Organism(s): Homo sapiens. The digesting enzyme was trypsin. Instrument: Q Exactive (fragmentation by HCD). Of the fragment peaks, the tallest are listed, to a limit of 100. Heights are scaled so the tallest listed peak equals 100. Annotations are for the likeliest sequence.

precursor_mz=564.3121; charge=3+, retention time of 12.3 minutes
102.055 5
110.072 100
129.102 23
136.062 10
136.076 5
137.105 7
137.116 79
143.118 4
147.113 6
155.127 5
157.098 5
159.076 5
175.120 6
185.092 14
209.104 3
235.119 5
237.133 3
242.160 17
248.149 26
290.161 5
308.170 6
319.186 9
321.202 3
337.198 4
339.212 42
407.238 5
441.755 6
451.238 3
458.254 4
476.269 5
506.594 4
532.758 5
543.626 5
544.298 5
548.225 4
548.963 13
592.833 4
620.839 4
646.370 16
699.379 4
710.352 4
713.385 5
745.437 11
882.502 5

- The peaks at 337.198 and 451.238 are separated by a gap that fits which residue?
  The step is 114.040; asparagine (N) has residue mass 114.043 and matches it.

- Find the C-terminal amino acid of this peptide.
  K (lysine).

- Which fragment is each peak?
  102.06 [a(1)] | 110.07 [immonium H] | 129.10 [VG-CO internal] | 137.12 [y(1)-H2O] | 155.13 [y(1)] | 157.10 [VG internal] | 159.08 [GT internal] | 185.09 [PS internal] | 235.12 [HP internal] | 237.13 [VH internal] | 242.16 [y(2)] | 248.15 [b(2)-H2O] | 308.17 [GIH internal] | 319.19 [b(3)-H2O] | 321.20 [y(3)-H2O] | 337.20 [b(3)] | 339.21 [y(3)] | 407.24 [HVGI internal] | 441.76 [y(8)²⁺] | 451.24 [b(4)] | 458.25 [y(4)-H2O] | 476.27 [y(4)] | 620.84 [y(12)²⁺] | 646.37 [y(6)] | 710.35 [b(7)] | 713.39 [y(14)²⁺] | 745.44 [y(7)] | 882.50 [y(8)]

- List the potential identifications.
  EK[Label:13C(6)15N(2)]ANGTTVHVGIHPSK[Label:13C(6)15N(2)] 99%

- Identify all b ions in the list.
  b3, b4 and b7.

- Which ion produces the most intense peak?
  The peak at m/z 110.072 comes from immonium H, that is, the immonium ion of histidine.

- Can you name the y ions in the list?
  y1, y2, y3, y4, y6, y7, y8, y12 and y14.

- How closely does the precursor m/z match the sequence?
  Calculated m/z 564.3117 implies an error of +0.7 ppm.